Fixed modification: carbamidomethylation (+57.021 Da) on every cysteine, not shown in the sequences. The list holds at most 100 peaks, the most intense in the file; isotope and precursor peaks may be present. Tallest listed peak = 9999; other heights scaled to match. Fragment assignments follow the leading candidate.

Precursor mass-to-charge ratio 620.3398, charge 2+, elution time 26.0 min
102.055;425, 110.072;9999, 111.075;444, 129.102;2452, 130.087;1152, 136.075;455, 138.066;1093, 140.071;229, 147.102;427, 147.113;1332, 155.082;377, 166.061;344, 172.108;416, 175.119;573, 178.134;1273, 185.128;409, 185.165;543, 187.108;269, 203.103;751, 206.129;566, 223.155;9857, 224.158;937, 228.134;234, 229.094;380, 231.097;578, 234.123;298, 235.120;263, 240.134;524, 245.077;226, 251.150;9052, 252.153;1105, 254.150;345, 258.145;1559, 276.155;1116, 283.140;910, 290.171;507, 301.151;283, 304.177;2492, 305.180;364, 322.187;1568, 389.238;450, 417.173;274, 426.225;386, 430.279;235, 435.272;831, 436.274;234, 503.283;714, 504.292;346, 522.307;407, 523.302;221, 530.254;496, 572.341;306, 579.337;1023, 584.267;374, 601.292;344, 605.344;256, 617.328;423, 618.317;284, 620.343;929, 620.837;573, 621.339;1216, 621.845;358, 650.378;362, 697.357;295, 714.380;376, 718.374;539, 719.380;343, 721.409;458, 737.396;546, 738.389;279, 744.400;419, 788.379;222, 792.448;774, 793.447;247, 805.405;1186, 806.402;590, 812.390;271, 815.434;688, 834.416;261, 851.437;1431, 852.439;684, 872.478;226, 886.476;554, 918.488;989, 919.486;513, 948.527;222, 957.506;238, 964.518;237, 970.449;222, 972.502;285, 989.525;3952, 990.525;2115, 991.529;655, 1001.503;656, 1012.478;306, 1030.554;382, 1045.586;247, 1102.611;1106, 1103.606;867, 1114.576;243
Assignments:
y1 +K	147.113
y2 +E	276.155
y3 +I	389.238
y4 +N	503.283
y5 +N	617.328
y6 +T	718.374
y7 +S	805.405
y8 +L	918.488
y9 +A	989.525
y10 +L	1102.611
b2 +HL	251.150
b3 +A	322.187
b4 +L	435.272
b5 +S	522.307
b7 +TN	737.396
b8 +N	851.437
b8^2	426.225
b9 +I	964.518
y1-H2O	129.102
y1-NH3	130.087
y2-H2O	258.145
y7-NH3	788.379
y9-NH3	972.502
b3-H2O	304.177
b6-H2O	605.344
b8-NH3	834.416
a2	223.155
precursor^2	620.343
internal LA	185.128
internal NI	228.134
internal NN	229.094
internal STNN	417.173
immonium E	102.055
immonium H	110.072
immonium H+i	111.075
a2+i	224.158
b2+i	252.153
b3-H2O+i	305.180
b4+i	436.274
y6+i	719.380
y7+i	806.402
b8+i	852.439
y8+i	919.486
y9+i	990.525
y9+2i	991.529
y10+i	1103.606
Matches: {"HLALSTNNIEK": "near certain"}
Calculated monoisotopic mass: 1238.6619 Da; Precursor mass error: +2.5 ppm; Matched intensity: 73%; Backbone bonds with an ion: 10 of 10; Protein match: Dynein axonemal light chain 1 (LC1, Q9XHH2); Location: 52-62; Protein's organism: Chlamydomonas reinhardtii; Stretches of unproven order: none

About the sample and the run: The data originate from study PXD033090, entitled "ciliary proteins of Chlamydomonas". Species of origin: Chlamydomonas reinhardtii. Recorded for this sample: strain: 21gr (CC-1690, mt+); genotype: wild type; material: cilia. Digest: trypsin. The measurements used Q Exactive HF as the mass spectrometer and HCD for fragmentation.